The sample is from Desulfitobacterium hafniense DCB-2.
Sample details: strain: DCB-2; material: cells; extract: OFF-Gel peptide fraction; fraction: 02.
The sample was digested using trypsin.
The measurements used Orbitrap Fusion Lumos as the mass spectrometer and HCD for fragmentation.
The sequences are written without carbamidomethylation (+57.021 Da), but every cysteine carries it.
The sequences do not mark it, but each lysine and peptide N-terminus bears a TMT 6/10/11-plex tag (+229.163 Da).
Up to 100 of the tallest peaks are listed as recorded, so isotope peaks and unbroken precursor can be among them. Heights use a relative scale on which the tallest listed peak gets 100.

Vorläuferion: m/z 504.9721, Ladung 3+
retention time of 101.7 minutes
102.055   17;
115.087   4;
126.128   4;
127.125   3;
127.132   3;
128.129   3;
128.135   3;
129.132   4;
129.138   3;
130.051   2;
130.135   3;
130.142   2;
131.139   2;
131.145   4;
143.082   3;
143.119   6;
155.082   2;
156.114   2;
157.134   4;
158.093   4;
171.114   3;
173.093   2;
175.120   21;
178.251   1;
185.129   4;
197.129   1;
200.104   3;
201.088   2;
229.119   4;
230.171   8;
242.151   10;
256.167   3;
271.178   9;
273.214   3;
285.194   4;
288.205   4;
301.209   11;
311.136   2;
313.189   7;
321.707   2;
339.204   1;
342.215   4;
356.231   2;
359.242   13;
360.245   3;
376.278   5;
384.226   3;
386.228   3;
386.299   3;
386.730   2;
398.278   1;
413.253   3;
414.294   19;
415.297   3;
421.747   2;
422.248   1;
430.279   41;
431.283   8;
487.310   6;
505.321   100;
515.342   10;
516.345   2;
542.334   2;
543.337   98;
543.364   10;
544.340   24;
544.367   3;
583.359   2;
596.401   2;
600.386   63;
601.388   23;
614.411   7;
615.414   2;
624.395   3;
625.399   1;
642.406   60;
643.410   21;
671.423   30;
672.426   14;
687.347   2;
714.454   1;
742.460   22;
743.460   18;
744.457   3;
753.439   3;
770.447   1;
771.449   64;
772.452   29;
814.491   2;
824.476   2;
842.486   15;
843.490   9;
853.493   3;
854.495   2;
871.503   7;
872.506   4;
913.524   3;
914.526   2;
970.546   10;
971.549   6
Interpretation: ALEVEAAGLAALR
Conf.: secure
Not ruled out: -
Modifications: only the fixed ones | Formula: C64[13C]4H118N17[15N]O20 | Monoisotopic mass: 1511.8874 Da | Backbone bonds with an ion: 12 of 12 | Source protein: GntR domain protein (Dhaf_4519, B8FWM2) | Protein positions: 106-118 | Precursor neutral mass: 1511.894 Da | Order not fixed by the main ion series: none
Fragment assignments:
Imm-E 102.06
int(AA-CO) 115.09
tag reporter 126.13
tag reporter 127.13
tag reporter 127.13
tag reporter 128.13
tag reporter 128.14
tag reporter 129.13
tag reporter 129.14
tag reporter 130.14
tag reporter 130.14
tag reporter 131.14
tag reporter 131.15
int(AA) 143.08
int(GL-CO) 143.12
int(LA-CO) 157.13
y1-NH3 158.09
int(GL) 171.11
int(EA-CO) 173.09
y1 175.12
int(LA) 185.13
int(AAG) 200.10
int(EA) 201.09
int(EV) 229.12
tag ion 230.17
int(AGL) 242.15
int(LAA) 256.17
y2-NH3 271.18
a1 273.21
y2 288.21
b1 301.21
int(AAGL) 313.19
y3-NH3 342.22
y3 359.24
y3 iso1 360.25
a2 386.30
y4-NH3 413.25
b2 414.29
b2 iso1 415.30
y4 430.28
y4 iso1 431.28
a3 515.34
a3 iso1 516.35
b3 543.34
y5 543.36
b3 iso1 544.34
y5 iso1 544.37
y6-NH3 583.36
y6 600.39
y6 iso1 601.39
a4 614.41
a4 iso1 615.41
b4-H2O 624.40
b4-H2O iso1 625.40
b4 642.41
b4 iso1 643.41
y7 671.42
y7 iso1 672.43
y8 742.46
y8 iso1 743.46
y8 iso2 744.46
b5-H2O 753.44
b5 771.45
b5 iso1 772.45
a6 814.49
b6-H2O 824.48
b6 842.49
b6 iso1 843.49
y9-H2O 853.49
y9-H2O iso1 854.50
y9 871.50
y9 iso1 872.51
b7 913.52
b7 iso1 914.53
b8 970.55
b8 iso1 971.55